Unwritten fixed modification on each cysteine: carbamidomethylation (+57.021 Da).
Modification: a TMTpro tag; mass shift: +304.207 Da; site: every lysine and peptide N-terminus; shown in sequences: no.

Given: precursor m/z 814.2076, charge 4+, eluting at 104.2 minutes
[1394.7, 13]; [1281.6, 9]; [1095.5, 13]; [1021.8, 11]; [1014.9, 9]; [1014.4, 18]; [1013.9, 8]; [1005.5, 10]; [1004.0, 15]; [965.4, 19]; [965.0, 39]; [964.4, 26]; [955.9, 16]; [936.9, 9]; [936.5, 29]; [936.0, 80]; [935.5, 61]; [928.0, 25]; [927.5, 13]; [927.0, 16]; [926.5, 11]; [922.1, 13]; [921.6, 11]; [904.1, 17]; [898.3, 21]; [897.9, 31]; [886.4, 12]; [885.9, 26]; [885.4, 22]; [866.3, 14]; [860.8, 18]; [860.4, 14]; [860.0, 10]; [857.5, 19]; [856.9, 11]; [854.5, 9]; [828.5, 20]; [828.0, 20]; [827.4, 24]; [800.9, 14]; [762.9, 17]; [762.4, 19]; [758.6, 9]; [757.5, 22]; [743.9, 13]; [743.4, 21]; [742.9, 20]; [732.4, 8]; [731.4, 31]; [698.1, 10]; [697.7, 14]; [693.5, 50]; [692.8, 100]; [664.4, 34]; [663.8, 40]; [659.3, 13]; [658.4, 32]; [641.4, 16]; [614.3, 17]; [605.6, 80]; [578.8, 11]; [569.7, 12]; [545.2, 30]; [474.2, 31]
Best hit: LAELPLGGTAVGTGINTPPGFSAAVIAEVAR
Estimated probability: 0.90
PTMs: only the fixed ones
Calculated monoisotopic mass: 3252.8043 Da
Error: -0.9 ppm
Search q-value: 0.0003
Protein: Fumarate hydratase class II (fumC, A0A291QF94)
Location: 225-255
Species: Streptomyces formicae
Precursor neutral mass: 3252.801 Da
Order not fixed by the main ion series: L1-L4, P5-A10, T13-G14, P18-A24, E28-R31
What each peak is: 474.2 is y4; 545.2 is y5; 658.4 is y6; 757.5 is y7; 692.8 is y14(2+); 743.4 is y15(2+); 856.9 is y17(2+); 936.0 is y19(2+); 965.0 is y20(2+); 1013.9 is y21(2+); 731.4 is b4; 828.0 is b15(2+); 935.5 is b17(2+); 641.4 is y6-NH3; 926.5 is b17-H2O(2+); 828.5 is y8 or b5; 885.4 is y18(2+) or b16(2+); 659.3 is y6 isotope; 732.4 is b4 isotope; 758.6 is y7 isotope

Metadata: Origin (species): Streptomyces formicae. Recorded for this sample: material: whole-cell biomass; medium: SFM agar; time: 5 days growth. Protein cleavage by trypsin. Fragmentation: CID; instrument: Orbitrap Eclipse. Low-resolution MS/MS; allow 0.5 m/z on fragment masses.